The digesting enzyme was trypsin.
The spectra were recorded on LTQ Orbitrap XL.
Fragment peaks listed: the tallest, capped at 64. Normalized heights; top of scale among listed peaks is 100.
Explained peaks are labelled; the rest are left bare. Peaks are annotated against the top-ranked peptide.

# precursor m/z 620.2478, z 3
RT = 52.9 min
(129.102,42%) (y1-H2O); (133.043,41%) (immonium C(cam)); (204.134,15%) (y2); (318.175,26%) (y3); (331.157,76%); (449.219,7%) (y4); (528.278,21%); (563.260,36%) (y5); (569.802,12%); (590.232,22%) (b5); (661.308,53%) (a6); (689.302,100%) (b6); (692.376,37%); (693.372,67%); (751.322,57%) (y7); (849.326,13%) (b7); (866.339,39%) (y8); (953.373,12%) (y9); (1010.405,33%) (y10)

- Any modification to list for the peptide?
  Yes. Reportable: carbamidomethylation on C2 and carbamidomethylation on C7.

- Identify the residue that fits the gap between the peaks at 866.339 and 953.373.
  That is a gap of 87.034, so it matches serine (S) (residue mass 87.032).

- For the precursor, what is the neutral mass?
  It comes to 1857.722 Da, via (m/z − 1.00728) × 3.

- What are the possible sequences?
  SC[Carbamidomethyl]REGVC[Carbamidomethyl]GSDGMNMNGK, probability 0.99

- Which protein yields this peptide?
  Succinate dehydrogenase iron-sulfur subunit (sdhB, Q88FA8), residues 52 to 68.

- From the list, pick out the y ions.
  y2, y3, y4, y5, y7, y8, y9 and y10.

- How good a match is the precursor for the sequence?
  The theoretical value, m/z 620.2482, yields a relative error of -0.6 ppm.